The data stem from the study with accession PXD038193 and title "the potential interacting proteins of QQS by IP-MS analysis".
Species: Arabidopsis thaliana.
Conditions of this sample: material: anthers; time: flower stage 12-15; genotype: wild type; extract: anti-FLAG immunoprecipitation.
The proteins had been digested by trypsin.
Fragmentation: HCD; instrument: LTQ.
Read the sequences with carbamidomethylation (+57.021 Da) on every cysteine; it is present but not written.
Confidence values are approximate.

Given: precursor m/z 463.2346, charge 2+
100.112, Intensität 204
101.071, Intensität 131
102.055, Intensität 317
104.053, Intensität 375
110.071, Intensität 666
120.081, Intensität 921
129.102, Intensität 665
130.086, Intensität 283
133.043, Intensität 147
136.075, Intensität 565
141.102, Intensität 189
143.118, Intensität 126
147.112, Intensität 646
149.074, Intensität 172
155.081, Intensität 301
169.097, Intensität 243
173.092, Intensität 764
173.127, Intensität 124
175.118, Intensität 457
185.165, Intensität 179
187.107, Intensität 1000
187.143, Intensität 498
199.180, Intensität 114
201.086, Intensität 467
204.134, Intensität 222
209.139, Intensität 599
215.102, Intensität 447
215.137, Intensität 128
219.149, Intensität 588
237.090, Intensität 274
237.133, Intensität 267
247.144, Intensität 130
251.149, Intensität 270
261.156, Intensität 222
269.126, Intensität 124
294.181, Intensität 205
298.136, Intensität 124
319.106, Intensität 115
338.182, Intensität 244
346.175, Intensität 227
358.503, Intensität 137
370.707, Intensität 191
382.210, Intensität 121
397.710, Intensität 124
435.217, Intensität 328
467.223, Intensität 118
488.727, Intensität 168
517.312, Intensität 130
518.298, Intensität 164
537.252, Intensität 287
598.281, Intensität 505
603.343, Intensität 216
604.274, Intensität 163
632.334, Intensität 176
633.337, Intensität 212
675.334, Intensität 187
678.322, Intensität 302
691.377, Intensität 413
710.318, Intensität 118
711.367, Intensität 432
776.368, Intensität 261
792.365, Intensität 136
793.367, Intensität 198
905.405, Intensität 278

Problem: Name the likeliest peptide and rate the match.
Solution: DVIYGSGSK
Match confidence: 99%

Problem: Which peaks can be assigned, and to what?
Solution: y1-18 at 129.102, y1-17 at 130.086, imm Y at 136.075, y1 at 147.112, a2 at 187.107, b2 at 215.102, y5 at 435.217, y6 at 598.281, y7 at 711.367